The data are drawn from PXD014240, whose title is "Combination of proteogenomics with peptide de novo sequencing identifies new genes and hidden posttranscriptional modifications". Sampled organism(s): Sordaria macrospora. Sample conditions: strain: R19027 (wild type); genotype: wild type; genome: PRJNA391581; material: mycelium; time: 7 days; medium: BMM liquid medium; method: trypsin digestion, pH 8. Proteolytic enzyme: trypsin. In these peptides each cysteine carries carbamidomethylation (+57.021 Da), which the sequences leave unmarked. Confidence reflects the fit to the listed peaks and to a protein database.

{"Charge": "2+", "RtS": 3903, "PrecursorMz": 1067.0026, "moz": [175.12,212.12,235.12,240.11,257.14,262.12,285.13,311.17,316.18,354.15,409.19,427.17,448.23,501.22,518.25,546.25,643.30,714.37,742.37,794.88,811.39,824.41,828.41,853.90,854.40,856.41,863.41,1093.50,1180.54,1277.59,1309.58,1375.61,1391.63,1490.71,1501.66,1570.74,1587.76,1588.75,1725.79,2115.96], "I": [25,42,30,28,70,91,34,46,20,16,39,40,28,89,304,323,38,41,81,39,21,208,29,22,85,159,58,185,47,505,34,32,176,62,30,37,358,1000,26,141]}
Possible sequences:
1. FNFHPVNPSPGDFSAAWSR: 0.99
Modified residues: none | Calculated monoisotopic mass: 2131.9864 Da | Precursor mass error: +2.0 ppm | Backbone bonds with an ion: 11 of 18 | Protein match: tyrosinase (SMACR_01459, A0A8S8ZTB1) | Position in protein: 264-282 | Organism: Sordaria macrospora | Residues the ladder does not order: F1-N2, P10-D12, F13-A16, W17-S18
Fragment matches:
175.12 → y1
235.12 → internal HP
257.14 → internal FH-CO
262.12 → b2
285.13 → internal FH
311.17 → internal PVN
409.19 → b3
448.23 → y3
518.25 → a4
546.25 → b4
643.30 → b5
714.37 → a6
742.37 → b6
824.41 → y7
828.41 → a7
853.90 → y16-H2O(2+)
854.40 → y16-NH3(2+)
856.41 → b7
1093.50 → y10
1180.54 → y11
1277.59 → y12
1309.58 → b12
1391.63 → y13
1490.71 → y14
1570.74 → y15-NH3
1587.76 → y15